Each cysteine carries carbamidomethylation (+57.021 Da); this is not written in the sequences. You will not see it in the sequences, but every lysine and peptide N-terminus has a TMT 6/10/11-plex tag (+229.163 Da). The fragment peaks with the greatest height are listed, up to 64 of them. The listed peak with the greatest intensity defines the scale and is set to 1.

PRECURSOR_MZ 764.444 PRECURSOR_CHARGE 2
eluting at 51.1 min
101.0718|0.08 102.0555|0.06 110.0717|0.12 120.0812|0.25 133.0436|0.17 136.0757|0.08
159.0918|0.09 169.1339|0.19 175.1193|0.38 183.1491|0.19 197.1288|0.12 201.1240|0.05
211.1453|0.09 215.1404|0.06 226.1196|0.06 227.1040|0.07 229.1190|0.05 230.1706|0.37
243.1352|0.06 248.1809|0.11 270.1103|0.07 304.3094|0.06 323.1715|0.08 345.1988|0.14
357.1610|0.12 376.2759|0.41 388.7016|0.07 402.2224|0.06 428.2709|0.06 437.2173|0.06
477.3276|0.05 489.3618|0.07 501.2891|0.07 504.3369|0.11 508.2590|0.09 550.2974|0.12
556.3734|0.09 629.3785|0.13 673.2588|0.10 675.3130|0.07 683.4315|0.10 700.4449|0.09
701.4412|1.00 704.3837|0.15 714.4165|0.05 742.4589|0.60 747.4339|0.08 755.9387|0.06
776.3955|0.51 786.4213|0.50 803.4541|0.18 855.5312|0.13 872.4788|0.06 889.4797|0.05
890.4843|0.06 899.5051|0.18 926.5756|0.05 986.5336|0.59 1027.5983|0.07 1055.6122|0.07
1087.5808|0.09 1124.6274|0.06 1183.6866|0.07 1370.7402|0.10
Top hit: DGVGLDLPPLFR
Confidence in the match: 99%
Molecular formula: C68[13C]4H115N16[15N]O19 | Calculated mass: 1526.8660 Da | Bonds covered: 6 of 11 | Taxon: Rattus norvegicus | Neutral mass: 1526.873 Da | Order not fixed by the main ion series: G4-D6, P8-F11
Peak assignments: {"y6": 742.4589, "b6": 786.4213, "y1": 175.1193, "intact tag": 230.1706, "immonium F": 120.0812, "b7": 899.5051, "b1": 345.1988, "y5": 629.3785, "b3": 501.2891, "y11": 1183.6866, "y9": 1027.5983, "b2": 402.2224}

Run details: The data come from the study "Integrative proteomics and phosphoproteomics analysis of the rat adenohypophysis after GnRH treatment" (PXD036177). The biological material was derived from Rattus norvegicus. The sample: material: adenohypophysis; multiplexed conditions: negative control and GnRH (gonadorelin) treated. Protease: trypsin. Peptides were fragmented with HCD and the spectra were recorded on Q Exactive HF.